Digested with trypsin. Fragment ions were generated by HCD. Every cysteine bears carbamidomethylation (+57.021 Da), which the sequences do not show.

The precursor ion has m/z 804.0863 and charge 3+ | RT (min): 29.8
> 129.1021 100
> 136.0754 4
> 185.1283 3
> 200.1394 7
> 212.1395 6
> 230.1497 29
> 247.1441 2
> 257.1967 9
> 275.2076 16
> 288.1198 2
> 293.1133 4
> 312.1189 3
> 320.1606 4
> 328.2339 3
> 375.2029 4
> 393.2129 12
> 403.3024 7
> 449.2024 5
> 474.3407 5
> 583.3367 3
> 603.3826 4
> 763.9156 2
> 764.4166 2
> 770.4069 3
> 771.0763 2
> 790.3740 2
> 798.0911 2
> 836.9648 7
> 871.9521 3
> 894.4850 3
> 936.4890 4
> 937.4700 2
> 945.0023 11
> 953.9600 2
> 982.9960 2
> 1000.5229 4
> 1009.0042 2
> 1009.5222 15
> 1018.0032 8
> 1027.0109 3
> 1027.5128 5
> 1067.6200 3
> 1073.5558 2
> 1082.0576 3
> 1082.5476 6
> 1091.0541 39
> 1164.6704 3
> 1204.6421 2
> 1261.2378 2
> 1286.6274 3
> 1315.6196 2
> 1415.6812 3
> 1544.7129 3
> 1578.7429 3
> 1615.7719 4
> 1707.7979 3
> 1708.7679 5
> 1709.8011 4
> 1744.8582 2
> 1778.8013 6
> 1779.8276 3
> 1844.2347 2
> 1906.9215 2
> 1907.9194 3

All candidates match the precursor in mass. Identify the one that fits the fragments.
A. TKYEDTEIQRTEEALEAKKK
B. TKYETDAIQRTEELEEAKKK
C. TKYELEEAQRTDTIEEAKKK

Answer: B, TKYETDAIQRTEELEEAKKK.

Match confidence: 99%
Labelled peaks: 129.1021 y(1)-H2O, 136.0754 immonium Y, 185.1283 internal-AI, 200.1394 internal-AK, 212.1395 b(2)-H2O, 230.1497 b(2), 257.1967 y(2)-H2O, 275.2076 y(2), 288.1198 internal-TDA, 293.1133 internal-YE, 328.2339 internal-AKK, 375.2029 b(3)-H2O, 393.2129 b(3), 403.3024 y(3), 474.3407 y(4), 603.3826 y(5), 770.4069 y(19)+++, 836.9648 y(14)++, 894.4850 y(15)++, 936.4890 y(16)-NH3++, 945.0023 y(16)++, 1000.5229 y(17)-H2O++, 1009.5222 y(17)++, 1082.0576 y(18)-H2O++, 1082.5476 y(18)-NH3++, 1091.0541 y(18)++, 1204.6421 y(10)